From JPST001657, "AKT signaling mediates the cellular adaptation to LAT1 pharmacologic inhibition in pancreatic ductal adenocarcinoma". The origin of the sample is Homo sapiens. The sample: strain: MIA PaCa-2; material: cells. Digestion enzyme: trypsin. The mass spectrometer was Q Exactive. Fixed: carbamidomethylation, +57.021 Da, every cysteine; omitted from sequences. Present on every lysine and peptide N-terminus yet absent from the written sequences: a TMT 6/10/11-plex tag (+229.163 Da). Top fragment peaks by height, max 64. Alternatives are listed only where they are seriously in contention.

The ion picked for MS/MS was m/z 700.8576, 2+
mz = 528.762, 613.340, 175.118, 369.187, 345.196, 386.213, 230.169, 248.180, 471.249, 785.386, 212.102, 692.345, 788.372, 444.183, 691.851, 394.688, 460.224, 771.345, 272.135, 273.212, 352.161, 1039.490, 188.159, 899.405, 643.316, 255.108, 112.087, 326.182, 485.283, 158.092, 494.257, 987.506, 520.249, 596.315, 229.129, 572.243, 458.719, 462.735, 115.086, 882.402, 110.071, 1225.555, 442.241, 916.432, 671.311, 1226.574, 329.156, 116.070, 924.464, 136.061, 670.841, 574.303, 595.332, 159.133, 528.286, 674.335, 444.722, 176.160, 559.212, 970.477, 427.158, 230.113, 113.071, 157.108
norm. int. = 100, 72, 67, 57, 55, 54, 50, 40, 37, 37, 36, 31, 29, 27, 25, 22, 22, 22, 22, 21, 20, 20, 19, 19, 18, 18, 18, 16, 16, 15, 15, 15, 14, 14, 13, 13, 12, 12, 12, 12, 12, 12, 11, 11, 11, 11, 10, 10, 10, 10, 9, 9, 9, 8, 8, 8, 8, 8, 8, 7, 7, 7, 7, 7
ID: N(deam)DRGDQVPNR
Confidence in the match: secure
Elemental formula: C53[13C]4H94N19[15N]O21
Calculated monoisotopic mass: 1399.7007 Da
Cleavages seen: 7 of 9
Order not shown by the fragments: G4-D5, P8-N9
Fragment ions: 112.087 [immonium R-NH3], 157.108 [y1-H2O], 158.092 [y1-NH3], 175.118 [y1], 212.102 [int. PN], 230.169 [tag ion], 272.135 [y2-NH3], 329.156 [int. DRG], 345.196 [b1], 369.187 [y3-NH3], 386.213 [y3], 394.688 [b5++], 444.183 [int. DRGD], 458.719 [b6++], 460.224 [b2], 462.735 [y8-NH3++], 471.249 [y8++], 485.283 [y4], 520.249 [y9-NH3++], 528.762 [y9++], 596.315 [y5-NH3], 613.340 [y5], 691.851 [p-H2O++], 692.345 [p-NH3++], 771.345 [b5-NH3], 785.386 [y7], 788.372 [b5], 899.405 [b6-NH3], 916.432 [b6], 924.464 [y8-NH3], 1039.490 [y9-NH3]